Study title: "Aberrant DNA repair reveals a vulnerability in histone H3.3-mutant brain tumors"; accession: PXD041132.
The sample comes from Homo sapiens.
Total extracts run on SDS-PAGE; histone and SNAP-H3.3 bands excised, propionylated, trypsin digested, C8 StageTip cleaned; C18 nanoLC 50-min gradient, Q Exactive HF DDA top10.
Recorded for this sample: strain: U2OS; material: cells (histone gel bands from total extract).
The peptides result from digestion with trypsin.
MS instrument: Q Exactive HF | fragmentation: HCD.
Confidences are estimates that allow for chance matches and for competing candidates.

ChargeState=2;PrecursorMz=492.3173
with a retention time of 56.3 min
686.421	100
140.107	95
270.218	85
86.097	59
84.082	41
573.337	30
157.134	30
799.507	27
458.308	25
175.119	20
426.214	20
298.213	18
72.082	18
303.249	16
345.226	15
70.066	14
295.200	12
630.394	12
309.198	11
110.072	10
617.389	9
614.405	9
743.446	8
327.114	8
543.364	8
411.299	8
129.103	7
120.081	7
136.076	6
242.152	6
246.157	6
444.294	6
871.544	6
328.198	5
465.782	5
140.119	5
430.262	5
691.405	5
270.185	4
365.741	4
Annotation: y1 +R at 175.119 | y2 +A at 246.157 | y3 +V at 345.226 | y4 +I at 458.308 | y5 +D at 573.337 | y6 +L at 686.421 | y7 +L at 799.507 | b2 +K[Propionyl]L at 298.213 | b3 +L at 411.299 | y3-NH3 at 328.198 | a1 at 157.134 | a2 at 270.218 | immonium V at 72.082 | immonium L/I at 86.097
Ranked matches:
- K[Propionyl]LLDIVAR | very likely
PTMs: propionylation on K1; Molecular formula: C45H82N12O12; Monoisotopic mass: 982.6175 Da; Share of listed intensity explained: 57%; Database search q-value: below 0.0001; Taxon: Homo sapiens; Order not shown by the fragments: none